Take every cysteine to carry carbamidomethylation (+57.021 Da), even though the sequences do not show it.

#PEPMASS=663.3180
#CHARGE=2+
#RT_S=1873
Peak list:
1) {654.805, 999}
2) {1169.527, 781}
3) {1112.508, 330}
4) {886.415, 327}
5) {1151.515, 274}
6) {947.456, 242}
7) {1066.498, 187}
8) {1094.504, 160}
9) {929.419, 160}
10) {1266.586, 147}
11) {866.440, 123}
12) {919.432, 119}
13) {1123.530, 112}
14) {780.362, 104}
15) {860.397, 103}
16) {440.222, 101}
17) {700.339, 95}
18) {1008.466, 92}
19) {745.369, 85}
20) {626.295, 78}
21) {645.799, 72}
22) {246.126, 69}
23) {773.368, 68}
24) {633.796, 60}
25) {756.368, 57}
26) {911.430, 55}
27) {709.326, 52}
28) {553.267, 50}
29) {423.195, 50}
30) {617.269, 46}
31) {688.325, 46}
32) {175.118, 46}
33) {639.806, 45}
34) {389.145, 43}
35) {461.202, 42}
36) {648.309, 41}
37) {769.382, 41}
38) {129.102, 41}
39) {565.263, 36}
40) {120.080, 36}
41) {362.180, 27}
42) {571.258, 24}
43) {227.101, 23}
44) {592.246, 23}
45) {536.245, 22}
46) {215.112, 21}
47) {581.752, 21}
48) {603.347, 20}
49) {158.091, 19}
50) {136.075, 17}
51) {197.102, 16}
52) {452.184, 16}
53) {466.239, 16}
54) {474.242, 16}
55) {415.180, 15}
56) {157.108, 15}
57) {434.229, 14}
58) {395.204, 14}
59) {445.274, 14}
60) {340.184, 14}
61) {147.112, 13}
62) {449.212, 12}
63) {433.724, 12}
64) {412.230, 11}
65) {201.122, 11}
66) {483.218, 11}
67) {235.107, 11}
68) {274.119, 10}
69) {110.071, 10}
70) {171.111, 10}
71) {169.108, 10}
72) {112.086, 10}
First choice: RGPEWFSSFGR
Assignment confidence: 0.99
Also possible: none close
PTMs: none | Backbone bonds with an ion: 8 of 10 | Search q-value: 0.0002 | Source protein: NADH dehydrogenase [ubiquinone] flavoprotein 1, mitochondrial (PPAR00522_LOCUS14001, A0A7S0V3A3) | Observed mass: 1324.621 Da
Peak identities:
imm(R-NH3)	112.086
imm(F)	120.080
y1-H2O	157.108
y1-NH3	158.091
y1	175.118
b2-NH3	197.102
y2-NH3	215.112
int. PE	227.101
int. FS	235.107
y3-NH3	362.180
a4	412.230
b4-NH3	423.195
b4	440.222
y4-NH3	449.212
y4	466.239
y5-NH3	536.245
y5	553.267
b5	626.295
precursor-NH3++	654.805
y6	700.339
a6	745.369
b6	773.368
b7	860.397
y7	886.415
b8-H2O	929.419
a9	1066.498
b9	1094.504
y9	1112.508
a10	1123.530
b10	1151.515
y10	1169.527

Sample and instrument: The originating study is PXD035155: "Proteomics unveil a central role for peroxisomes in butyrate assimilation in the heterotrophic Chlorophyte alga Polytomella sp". The sample analysed here came from Polytomella sp. SAG 198.80. The protease used was trypsin. Source instrument: Q Exactive HF.